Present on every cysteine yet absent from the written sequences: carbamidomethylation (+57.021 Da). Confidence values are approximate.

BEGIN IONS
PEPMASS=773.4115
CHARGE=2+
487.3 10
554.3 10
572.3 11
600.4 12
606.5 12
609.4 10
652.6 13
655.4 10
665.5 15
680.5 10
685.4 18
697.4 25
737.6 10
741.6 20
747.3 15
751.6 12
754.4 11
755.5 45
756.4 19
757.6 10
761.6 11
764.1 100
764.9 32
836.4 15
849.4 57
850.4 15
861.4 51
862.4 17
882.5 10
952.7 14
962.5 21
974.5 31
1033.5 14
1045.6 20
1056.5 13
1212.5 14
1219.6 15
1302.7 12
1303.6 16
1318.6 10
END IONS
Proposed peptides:
1. LETDLINFINEPK (confident)
Modified residues: none | Molecular formula: C70H112N16O23 | Calculated monoisotopic mass: 1544.8086 Da | Error: -0.1 ppm | Matched intensity: 40% | Cleavages seen: 7 of 12 | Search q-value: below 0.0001 | Measured neutral mass: 1544.808 Da
Explained peaks:
487.3  y4
554.3  b5-H2O
572.3  b5
600.4  y5
652.6  y11++
685.4  b6
747.3  y6
764.1  p-H2O++
861.4  y7
862.4  y7 isotope
974.5  y8
1302.7  b11
1303.6  y11

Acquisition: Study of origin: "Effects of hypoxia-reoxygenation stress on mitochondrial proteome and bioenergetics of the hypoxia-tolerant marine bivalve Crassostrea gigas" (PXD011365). The sample originates from Magallana gigas. The sample: material: gill mitochondria; extract: phosphoprotein-enriched mitochondrial proteins. Digestion protease: trypsin. Low-resolution MS/MS; allow 0.5 m/z on fragment masses.